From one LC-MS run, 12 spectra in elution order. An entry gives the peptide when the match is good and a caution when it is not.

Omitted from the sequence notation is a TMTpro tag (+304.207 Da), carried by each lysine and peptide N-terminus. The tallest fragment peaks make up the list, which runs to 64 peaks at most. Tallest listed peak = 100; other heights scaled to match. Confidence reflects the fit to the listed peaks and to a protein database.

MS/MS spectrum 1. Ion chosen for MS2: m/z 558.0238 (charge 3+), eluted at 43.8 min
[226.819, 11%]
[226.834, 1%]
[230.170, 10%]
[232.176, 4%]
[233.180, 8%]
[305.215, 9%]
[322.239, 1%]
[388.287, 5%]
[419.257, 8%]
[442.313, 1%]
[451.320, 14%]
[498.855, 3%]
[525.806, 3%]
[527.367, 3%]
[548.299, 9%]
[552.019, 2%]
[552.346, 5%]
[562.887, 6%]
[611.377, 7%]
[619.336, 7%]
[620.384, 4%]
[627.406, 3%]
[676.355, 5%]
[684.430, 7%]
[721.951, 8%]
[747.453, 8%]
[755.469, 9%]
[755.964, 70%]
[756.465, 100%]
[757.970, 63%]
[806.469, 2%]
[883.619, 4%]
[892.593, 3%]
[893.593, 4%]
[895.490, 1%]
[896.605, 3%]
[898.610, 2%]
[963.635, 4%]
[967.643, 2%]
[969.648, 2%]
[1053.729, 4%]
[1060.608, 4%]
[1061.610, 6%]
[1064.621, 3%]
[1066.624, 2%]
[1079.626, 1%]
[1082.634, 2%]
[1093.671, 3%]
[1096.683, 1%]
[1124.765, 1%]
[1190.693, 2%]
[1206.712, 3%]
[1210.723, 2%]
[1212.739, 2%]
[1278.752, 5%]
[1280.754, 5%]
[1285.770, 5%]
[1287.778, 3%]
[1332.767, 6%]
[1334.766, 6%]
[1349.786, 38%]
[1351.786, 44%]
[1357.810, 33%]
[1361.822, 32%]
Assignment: NEAGLKK
Confidence in the match: very likely
Not ruled out: none
Error: -0.3 ppm
Species: Bdellovibrio bacteriovorus
Assignments: {"451.32": "y1", "883.62": "y2", "442.31": "y2++", "498.86": "y3++", "1053.73": "y4", "527.37": "y4++", "1124.77": "y5", "562.89": "y5++", "627.41": "y6++", "419.26": "b1", "548.30": "b2", "619.34": "b3", "676.36": "b4", "611.38": "b6++", "552.02": "precursor-H2O+++", "552.35": "precursor-NH3+++", "305.22": "tag ion"}

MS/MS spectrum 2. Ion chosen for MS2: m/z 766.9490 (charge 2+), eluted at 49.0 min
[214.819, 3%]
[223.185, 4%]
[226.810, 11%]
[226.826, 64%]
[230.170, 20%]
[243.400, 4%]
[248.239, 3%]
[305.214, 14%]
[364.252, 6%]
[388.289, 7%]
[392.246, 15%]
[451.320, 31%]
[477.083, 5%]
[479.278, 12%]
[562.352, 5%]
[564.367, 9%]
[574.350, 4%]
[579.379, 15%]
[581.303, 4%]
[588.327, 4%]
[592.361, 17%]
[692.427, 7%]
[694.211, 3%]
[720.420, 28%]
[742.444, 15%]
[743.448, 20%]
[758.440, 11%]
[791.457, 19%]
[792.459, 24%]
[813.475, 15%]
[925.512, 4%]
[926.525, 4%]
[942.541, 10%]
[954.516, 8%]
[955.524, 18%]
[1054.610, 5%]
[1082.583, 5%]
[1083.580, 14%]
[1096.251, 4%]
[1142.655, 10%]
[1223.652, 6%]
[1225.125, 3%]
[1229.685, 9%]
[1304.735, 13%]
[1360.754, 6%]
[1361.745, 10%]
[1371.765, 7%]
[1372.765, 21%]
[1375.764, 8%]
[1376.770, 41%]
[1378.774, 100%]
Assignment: SSLQAYQK
Confidence in the match: near certain
Not ruled out: none
Error: -1.4 ppm
Species: Bdellovibrio bacteriovorus
Assignments: {"451.32": "y1", "579.38": "y2", "742.44": "y3", "813.48": "y4", "1054.61": "y6", "392.25": "b1", "479.28": "b2", "592.36": "b3", "720.42": "b4", "791.46": "b5", "954.52": "b6", "1082.58": "b7", "562.35": "y2-NH3", "574.35": "b3-H2O", "364.25": "a1", "564.37": "a3", "692.43": "a4", "926.53": "a6", "758.44": "precursor-NH3++", "305.21": "tag ion"}

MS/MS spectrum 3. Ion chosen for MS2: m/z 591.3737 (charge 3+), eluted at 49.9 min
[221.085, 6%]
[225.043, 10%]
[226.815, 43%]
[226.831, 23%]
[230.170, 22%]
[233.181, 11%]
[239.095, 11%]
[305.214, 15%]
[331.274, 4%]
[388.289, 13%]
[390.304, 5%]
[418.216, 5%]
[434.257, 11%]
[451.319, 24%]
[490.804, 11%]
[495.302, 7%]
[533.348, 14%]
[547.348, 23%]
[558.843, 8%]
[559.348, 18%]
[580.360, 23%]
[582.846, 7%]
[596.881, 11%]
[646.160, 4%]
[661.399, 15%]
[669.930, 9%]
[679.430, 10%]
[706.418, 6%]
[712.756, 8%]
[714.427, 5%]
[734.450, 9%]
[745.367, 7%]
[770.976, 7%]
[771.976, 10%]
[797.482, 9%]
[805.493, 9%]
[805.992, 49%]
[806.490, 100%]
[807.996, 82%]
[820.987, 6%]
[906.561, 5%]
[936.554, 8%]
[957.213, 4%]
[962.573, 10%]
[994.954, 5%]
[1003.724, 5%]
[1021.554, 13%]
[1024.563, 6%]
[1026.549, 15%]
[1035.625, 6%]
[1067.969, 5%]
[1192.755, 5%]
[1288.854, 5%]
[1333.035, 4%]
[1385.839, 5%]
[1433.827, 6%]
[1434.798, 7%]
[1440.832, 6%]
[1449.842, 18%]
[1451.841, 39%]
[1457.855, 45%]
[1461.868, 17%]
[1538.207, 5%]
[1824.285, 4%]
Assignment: EKNLVEK
Confidence in the match: near certain
Not ruled out: none
Error: -1.8 ppm
Species: Bdellovibrio bacteriovorus
Assignments: {"451.32": "y1", "580.36": "y2", "679.43": "y3", "906.56": "y5", "669.93": "y6++", "434.26": "b1", "490.80": "b3++", "547.35": "b4++", "1192.76": "b5", "596.88": "b5++", "661.40": "b6++", "305.21": "tag ion"}

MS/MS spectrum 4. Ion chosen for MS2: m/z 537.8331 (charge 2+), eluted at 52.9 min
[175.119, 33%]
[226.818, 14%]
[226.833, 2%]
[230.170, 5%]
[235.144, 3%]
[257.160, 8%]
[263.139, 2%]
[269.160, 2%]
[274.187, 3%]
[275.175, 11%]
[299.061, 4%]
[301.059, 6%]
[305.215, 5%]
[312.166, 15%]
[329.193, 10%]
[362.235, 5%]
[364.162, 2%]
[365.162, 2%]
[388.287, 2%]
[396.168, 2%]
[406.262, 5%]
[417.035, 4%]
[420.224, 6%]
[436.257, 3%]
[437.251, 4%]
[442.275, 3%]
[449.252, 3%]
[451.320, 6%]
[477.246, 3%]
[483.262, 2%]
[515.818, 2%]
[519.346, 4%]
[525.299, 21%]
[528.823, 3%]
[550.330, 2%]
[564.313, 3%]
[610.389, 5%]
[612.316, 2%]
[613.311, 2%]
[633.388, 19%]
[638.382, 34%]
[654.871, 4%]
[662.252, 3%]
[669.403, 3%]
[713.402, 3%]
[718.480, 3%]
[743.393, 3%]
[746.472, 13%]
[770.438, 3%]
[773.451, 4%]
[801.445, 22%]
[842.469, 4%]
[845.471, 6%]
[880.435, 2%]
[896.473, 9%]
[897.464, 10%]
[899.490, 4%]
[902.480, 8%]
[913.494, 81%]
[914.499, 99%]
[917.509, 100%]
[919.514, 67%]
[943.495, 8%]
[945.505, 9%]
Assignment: TLNLPGR
Confidence in the match: very likely
Not ruled out: none
Error: -0.1 ppm
Species: Bdellovibrio bacteriovorus
Assignments: {"175.12": "y1", "329.19": "y3", "442.28": "y4", "669.40": "y6", "406.26": "b1", "519.35": "b2", "633.39": "b3", "746.47": "b4", "312.17": "y3-NH3", "718.48": "a4", "528.82": "precursor-H2O++", "305.22": "tag ion"}

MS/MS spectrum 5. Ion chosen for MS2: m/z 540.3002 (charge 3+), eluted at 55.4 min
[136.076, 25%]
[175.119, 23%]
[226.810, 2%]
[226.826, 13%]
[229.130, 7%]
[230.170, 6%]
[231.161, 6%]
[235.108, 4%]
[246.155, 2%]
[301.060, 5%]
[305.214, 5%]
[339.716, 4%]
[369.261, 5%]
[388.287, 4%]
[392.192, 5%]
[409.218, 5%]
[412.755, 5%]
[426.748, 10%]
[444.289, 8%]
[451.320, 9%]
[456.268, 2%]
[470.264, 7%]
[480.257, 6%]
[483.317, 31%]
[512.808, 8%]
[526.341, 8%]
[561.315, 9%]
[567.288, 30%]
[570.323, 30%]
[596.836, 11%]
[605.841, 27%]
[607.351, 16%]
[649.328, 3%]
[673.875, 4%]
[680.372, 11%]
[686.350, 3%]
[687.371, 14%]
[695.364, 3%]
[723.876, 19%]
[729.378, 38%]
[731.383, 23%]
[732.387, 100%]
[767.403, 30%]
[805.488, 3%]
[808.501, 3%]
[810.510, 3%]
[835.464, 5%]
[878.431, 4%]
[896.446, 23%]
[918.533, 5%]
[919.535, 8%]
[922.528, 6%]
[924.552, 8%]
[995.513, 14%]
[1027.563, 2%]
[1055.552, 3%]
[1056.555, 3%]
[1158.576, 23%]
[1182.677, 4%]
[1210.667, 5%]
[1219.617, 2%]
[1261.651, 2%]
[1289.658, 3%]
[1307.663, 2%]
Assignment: RYVESLSAYAR
Confidence in the match: near certain
Not ruled out: none
Error: -0.7 ppm
Assignments: {"175.12": "y1", "246.16": "y2", "409.22": "y3", "480.26": "y4", "567.29": "y5", "680.37": "y6", "767.40": "y7", "896.45": "y8", "995.51": "y9", "1158.58": "y10", "231.16": "b1++", "426.75": "b4++", "470.26": "b5++", "570.32": "b7++", "1210.67": "b8", "605.84": "b8++", "687.37": "b9++", "229.13": "y2-NH3", "392.19": "y3-NH3", "878.43": "y8-H2O", "607.35": "b2-NH3", "835.46": "b4-NH3", "561.32": "b7-H2O++", "596.84": "b8-H2O++", "1182.68": "a8", "235.11": "AY internal", "136.08": "imm Y", "305.21": "tag ion"}

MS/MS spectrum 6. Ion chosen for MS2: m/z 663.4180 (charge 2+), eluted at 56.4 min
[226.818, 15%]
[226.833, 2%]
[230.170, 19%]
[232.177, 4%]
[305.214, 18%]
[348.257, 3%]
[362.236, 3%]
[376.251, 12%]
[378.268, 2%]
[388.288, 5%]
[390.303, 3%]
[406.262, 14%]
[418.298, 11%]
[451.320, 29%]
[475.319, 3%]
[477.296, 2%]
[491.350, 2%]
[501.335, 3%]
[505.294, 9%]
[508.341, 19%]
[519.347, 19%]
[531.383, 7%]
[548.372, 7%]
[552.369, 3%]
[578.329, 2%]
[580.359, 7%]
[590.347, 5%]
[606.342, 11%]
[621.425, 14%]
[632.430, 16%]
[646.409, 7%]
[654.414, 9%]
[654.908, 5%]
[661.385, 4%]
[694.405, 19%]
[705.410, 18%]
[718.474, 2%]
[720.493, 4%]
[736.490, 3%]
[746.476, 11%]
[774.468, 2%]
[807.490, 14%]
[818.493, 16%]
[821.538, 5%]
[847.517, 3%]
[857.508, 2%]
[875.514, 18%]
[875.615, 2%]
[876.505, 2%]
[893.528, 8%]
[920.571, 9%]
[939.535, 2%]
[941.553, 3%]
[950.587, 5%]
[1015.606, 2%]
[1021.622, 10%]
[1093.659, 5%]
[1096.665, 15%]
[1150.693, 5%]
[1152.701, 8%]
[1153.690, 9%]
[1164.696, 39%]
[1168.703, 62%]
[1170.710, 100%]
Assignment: AETVLGK
Confidence in the match: near certain
Not ruled out: none
Error: +0.2 ppm
Species: Bdellovibrio bacteriovorus
Assignments: {"451.32": "y1", "508.34": "y2", "621.43": "y3", "720.49": "y4", "821.54": "y5", "950.59": "y6", "376.25": "b1", "505.29": "b2", "606.34": "b3", "705.41": "b4", "818.49": "b5", "875.51": "b6", "857.51": "b6-H2O", "348.26": "a1", "477.30": "a2", "847.52": "a6", "654.41": "precursor-H2O++", "654.91": "precursor-NH3++", "305.21": "tag ion"}

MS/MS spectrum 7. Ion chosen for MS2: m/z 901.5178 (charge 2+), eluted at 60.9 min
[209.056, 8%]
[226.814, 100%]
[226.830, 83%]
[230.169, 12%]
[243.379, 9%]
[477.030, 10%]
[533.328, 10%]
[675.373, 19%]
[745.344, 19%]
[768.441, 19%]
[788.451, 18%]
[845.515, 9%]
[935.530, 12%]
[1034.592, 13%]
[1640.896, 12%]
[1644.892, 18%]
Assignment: GQNAIFVSTEK
Confidence in the match: very likely
Not ruled out: none
Error: -1.1 ppm
Species: Bdellovibrio bacteriovorus
Assignments: {"768.44": "y4", "675.37": "b4", "788.45": "b5", "935.53": "b6", "1034.59": "b7"}

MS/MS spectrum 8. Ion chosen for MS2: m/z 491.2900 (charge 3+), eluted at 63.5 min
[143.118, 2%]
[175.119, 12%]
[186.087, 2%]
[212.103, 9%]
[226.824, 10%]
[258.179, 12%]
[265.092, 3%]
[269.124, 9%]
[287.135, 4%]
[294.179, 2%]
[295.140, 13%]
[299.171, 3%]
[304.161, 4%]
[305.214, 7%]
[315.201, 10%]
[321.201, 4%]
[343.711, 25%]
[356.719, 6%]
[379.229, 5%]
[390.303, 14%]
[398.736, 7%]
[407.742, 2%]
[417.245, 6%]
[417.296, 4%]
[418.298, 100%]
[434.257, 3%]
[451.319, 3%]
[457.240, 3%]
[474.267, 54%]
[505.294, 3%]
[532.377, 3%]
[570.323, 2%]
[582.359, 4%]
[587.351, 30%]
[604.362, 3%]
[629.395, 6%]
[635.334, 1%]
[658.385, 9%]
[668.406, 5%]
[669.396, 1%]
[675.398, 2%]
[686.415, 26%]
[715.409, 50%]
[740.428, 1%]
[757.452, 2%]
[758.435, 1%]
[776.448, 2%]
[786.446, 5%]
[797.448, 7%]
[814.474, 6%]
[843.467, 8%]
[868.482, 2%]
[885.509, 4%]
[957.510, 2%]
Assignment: LPNGAGALGIER
Confidence in the match: near certain
Not ruled out: none
Error: +0.2 ppm
Species: Bdellovibrio bacteriovorus
Assignments: {"175.12": "y1", "304.16": "y2", "417.25": "y3", "474.27": "y4", "587.35": "y5", "294.18": "y5++", "658.39": "y6", "715.41": "y7", "786.45": "y8", "843.47": "y9", "957.51": "y10", "418.30": "b1", "629.40": "b3", "686.42": "b4", "757.45": "b5", "814.47": "b6", "885.51": "b7", "287.14": "y2-NH3", "457.24": "y4-NH3", "570.32": "y5-NH3", "668.41": "b4-H2O", "740.43": "b5-NH3", "797.45": "b6-NH3", "868.48": "b7-NH3", "390.30": "a1", "186.09": "GAG internal", "212.10": "PN internal", "269.12": "PNG internal", "299.17": "GALG internal", "305.21": "tag ion"}

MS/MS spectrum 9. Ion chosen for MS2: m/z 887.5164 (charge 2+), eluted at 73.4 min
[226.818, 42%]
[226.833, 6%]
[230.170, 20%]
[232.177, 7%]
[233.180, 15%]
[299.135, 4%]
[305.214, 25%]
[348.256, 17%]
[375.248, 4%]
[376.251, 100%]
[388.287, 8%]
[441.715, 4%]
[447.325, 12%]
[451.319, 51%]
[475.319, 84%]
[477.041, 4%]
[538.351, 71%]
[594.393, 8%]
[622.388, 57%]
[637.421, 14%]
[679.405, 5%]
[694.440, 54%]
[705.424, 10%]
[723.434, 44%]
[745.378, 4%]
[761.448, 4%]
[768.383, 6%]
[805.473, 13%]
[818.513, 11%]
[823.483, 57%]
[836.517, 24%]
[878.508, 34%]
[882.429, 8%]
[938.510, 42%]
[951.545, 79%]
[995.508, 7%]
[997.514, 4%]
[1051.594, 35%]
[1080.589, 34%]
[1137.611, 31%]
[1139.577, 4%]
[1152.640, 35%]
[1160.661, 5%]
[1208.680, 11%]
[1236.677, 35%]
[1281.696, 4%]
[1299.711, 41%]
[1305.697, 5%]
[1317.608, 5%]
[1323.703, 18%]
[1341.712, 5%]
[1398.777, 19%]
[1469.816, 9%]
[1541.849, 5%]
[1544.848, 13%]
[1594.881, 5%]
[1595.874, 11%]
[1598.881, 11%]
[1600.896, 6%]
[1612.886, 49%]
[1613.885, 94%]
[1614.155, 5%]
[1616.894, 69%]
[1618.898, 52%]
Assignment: AVFTLDEGVSK
Confidence in the match: near certain
Not ruled out: none
Error: +0.7 ppm
Species: Bdellovibrio bacteriovorus
Assignments: {"451.32": "y1", "538.35": "y2", "637.42": "y3", "694.44": "y4", "823.48": "y5", "938.51": "y6", "1051.59": "y7", "1152.64": "y8", "1299.71": "y9", "1398.78": "y10", "376.25": "b1", "475.32": "b2", "622.39": "b3", "723.43": "b4", "836.52": "b5", "951.55": "b6", "1080.59": "b7", "1137.61": "b8", "1236.68": "b9", "1323.70": "b10", "805.47": "y5-H2O", "1281.70": "y9-H2O", "705.42": "b4-H2O", "818.51": "b5-H2O", "1305.70": "b10-H2O", "348.26": "a1", "447.33": "a2", "594.39": "a3", "1208.68": "a9", "878.51": "precursor-H2O++", "305.21": "tag ion"}

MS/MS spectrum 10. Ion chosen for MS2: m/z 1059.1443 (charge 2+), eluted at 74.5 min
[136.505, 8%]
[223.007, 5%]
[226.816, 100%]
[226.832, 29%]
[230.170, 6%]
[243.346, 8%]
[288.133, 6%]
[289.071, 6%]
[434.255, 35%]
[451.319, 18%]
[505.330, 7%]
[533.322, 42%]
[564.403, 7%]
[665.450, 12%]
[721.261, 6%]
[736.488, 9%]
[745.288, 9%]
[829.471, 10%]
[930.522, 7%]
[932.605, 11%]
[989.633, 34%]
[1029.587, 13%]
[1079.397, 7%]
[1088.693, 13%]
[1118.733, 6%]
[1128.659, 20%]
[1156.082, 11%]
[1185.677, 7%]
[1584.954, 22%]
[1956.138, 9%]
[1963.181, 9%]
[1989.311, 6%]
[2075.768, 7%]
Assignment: EVPAGATVVGPVATLK
Confidence in the match: near certain
Not ruled out: none
Error: -0.6 ppm
Species: Bdellovibrio bacteriovorus
Assignments: {"451.32": "y1", "564.40": "y2", "665.45": "y3", "736.49": "y4", "932.61": "y6", "989.63": "y7", "1088.69": "y8", "1584.95": "y14", "434.26": "b1", "533.32": "b2", "829.47": "b6", "930.52": "b7", "1029.59": "b8", "1128.66": "b9", "1185.68": "b10", "505.33": "a2"}

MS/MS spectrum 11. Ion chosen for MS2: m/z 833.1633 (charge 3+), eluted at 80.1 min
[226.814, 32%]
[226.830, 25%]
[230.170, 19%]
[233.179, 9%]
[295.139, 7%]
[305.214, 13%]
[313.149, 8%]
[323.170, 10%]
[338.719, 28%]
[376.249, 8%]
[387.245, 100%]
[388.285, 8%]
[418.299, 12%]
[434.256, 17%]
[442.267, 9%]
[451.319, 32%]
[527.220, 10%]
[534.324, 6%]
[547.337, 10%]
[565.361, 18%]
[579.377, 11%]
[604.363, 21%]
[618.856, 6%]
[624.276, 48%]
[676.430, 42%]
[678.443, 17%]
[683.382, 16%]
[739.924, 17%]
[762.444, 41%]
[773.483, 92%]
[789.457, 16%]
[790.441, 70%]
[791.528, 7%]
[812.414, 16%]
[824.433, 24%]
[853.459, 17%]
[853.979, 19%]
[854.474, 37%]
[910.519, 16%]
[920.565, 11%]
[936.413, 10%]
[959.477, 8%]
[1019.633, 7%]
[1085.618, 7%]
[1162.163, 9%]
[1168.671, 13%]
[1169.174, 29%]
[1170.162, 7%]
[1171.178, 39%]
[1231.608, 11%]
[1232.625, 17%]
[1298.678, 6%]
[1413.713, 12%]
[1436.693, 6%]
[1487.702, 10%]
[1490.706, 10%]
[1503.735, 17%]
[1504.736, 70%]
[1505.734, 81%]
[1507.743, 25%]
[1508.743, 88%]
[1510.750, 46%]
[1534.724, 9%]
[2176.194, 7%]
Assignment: ANEANKELVELLNK
Confidence in the match: likely
Not ruled out: ANEANKELVEILNK (long shot)
Assignments (top candidate): {"451.32": "y1", "565.36": "y2", "678.44": "y3", "791.53": "y4", "920.57": "y5", "1019.63": "y6", "376.25": "b1", "618.86": "b6++", "683.38": "b7++", "739.92": "b8++", "789.46": "b9++", "853.98": "b10++", "910.52": "b11++", "305.21": "tag ion", "854.47": "b10++ isotope"}
Probably mixed in: IEGWPPAGWDPSQPPQK, charge 3, m/z 833.45; its peaks: b2 547.34, y2 579.38, b3 604.36, y3 676.43, y4 773.48, b4 790.44, y7 1085.62, b9 1298.68, b10 1413.71, b11 1510.75

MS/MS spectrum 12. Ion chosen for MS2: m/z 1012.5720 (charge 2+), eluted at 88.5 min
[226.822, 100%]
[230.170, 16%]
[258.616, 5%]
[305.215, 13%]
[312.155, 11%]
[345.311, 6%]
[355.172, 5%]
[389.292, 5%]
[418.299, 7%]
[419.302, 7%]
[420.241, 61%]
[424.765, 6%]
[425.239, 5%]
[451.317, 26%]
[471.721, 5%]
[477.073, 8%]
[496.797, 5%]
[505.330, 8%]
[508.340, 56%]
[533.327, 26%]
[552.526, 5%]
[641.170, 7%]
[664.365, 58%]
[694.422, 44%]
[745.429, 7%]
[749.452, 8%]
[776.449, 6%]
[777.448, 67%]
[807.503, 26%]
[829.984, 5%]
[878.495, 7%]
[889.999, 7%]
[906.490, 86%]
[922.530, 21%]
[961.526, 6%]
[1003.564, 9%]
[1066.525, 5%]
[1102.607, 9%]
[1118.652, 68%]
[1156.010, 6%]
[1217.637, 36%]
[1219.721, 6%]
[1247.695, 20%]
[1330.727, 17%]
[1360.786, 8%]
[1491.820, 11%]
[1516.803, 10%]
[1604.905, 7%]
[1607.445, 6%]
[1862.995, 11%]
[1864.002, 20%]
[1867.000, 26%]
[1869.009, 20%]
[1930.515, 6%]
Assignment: DIMIEPVDIWGK
Confidence in the match: near certain
Not ruled out: none
Error: -0.7 ppm
Species: Bdellovibrio bacteriovorus
Assignments: {"451.32": "y1", "508.34": "y2", "694.42": "y3", "807.50": "y4", "922.53": "y5", "1118.65": "y7", "1247.70": "y8", "1360.79": "y9", "1491.82": "y10", "1604.91": "y11", "420.24": "b1", "533.33": "b2", "664.37": "b3", "777.45": "b4", "906.49": "b5", "1102.61": "b7", "1217.64": "b8", "1330.73": "b9", "1516.80": "b10", "505.33": "a2", "749.45": "a4", "878.50": "a5", "312.16": "PVD internal", "425.24": "PVDI internal", "305.22": "tag ion"}

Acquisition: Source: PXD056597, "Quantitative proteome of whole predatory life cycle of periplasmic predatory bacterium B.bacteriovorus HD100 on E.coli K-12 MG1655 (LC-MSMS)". Origin (species): Bdellovibrio bacteriovorus HD100. Sample conditions: strain: HD100 and K-12 MG1655; material: cell pellet; genotype: wild type; medium: Ca/HEPES buffer. Cleavage enzyme: trypsin. Acquisition was done on Orbitrap Fusion Lumos.